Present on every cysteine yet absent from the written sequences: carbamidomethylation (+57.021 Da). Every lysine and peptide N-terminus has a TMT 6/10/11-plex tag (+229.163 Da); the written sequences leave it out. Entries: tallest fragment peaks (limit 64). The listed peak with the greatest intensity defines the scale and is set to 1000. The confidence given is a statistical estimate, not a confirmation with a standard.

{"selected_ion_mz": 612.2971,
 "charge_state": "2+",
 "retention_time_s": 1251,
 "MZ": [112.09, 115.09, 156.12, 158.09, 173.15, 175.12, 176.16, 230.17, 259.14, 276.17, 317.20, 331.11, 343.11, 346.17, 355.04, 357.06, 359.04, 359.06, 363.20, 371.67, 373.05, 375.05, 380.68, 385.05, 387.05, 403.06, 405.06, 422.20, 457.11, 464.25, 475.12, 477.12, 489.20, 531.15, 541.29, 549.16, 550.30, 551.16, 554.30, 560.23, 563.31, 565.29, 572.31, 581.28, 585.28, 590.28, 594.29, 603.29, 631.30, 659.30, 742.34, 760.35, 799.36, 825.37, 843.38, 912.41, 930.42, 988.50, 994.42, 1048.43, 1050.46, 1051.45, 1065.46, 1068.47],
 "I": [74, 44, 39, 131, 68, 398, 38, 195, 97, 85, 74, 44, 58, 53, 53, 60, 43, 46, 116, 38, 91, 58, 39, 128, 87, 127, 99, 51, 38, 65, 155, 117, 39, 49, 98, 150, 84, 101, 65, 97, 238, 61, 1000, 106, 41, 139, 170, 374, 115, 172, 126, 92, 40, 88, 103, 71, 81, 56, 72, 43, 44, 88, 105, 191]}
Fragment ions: 175.12 = y1 +R, 276.17 = y2 +T, 363.20 = y3 +S, 464.25 = y4 +T, 565.29 = y5 +T, 317.20 = b1 +S, 560.23 = b2 +Y(ph), 659.30 = b3 +V, 760.35 = b4 +T, 158.09 = y1-NH3, 259.14 = y2-NH3, 346.17 = y3-NH3, 742.34 = b4-H2O, 843.38 = b5-H2O, 930.42 = b6-H2O, 631.30 = a3, 563.31 = p-H3PO4^2, 603.29 = p-H2O^2, 112.09 = imm. R-NH3, 230.17 = whole tag
Best candidate: SY(ph)VTTSTR (0.99)
Mods: phosphorylation on Y2
Chemical formula: C46[13C]4H84N12[15N]O20P
Theoretical neutral mass: 1222.5798 Da
Intensity explained: 39%
Organism: Homo sapiens

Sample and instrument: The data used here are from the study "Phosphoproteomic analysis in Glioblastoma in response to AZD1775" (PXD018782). The sample under study is from Homo sapiens. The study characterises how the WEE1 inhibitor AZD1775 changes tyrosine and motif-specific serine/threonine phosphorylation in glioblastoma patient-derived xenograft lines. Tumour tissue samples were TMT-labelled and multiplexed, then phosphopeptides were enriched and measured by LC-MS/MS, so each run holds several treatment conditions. Experimental condition: strain: patient-derived xenograft line GBM84; material: glioblastoma xenograft tumour tissue; health: glioblastoma; method: TMT10plex labelling. Enzymatic digestion was performed using trypsin. Fragmentation: HCD.